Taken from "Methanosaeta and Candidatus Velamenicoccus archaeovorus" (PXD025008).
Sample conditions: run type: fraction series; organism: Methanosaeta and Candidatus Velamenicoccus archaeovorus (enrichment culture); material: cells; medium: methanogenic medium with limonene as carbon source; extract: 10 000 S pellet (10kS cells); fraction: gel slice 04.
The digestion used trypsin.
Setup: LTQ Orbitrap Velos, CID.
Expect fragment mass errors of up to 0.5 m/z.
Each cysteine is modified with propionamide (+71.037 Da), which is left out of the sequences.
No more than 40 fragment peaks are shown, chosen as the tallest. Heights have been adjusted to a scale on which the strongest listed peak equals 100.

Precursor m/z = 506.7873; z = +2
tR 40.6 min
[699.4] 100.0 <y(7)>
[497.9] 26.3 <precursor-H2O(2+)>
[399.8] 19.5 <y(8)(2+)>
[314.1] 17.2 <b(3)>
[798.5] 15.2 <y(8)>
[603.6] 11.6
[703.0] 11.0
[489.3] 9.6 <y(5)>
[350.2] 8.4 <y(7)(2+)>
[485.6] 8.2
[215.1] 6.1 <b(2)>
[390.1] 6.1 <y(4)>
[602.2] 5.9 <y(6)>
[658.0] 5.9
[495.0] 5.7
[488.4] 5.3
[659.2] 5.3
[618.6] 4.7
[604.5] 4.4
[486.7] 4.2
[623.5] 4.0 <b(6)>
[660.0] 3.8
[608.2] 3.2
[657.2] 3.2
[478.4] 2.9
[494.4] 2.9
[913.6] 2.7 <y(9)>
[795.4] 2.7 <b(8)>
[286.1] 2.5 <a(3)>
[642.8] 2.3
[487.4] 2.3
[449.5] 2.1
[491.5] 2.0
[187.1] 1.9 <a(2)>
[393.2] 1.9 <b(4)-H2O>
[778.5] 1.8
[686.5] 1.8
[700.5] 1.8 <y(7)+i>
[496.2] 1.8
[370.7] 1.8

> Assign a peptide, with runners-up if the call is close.
- VDVPIVGDAK: firm

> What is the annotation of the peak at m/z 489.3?
mz=489.3; ion=y(5); description=the last 5 residues (VGDAK), charge 1+

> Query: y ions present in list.
y4, y5, y6, y7, y8 and y9.